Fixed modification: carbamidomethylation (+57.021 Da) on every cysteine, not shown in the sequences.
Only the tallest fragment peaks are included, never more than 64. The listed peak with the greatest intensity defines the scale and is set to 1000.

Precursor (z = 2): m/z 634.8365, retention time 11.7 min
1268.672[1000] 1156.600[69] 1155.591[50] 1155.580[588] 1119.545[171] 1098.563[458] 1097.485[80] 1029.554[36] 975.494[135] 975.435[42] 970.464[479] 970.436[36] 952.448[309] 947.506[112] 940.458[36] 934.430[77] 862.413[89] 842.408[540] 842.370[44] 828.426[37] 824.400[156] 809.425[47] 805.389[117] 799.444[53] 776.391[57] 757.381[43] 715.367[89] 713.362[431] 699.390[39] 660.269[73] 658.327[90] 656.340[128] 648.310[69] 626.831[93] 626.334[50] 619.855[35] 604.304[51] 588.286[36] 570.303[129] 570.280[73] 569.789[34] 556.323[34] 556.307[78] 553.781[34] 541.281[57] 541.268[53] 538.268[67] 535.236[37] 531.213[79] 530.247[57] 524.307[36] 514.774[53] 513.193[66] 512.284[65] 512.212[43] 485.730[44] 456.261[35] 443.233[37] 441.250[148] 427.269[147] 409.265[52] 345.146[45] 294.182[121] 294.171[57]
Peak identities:
- precursor, 1268.672
- y11, 1155.580
- y8, 842.408
- y9, 970.464
- y10, 1098.563
- y7, 713.362
- y9-H2O, 952.448
- y8-H2O, 824.400
- y3, 441.250
- b4, 427.269
- b10, 975.494
- y6, 656.340
- y2, 294.182
- b5, 556.307
- y4, 512.284
- y10-NH3++, 541.268
- precursor-NH3++, 626.334
- y9++, 485.730
- b8, 757.381
- b9, 828.426
- y11-NH3++, 569.789
Peptide: IGKQEGSGAFFK (99%)
Theoretical neutral mass: 1267.6561 Da | Mass error: +1.9 ppm | Cleavages seen: 9 of 11 | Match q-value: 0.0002 | Order taken from the database: S7-G8, F11-K12

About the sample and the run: Peptides were produced with trypsin as the protease. Acquired on timsTOF Pro.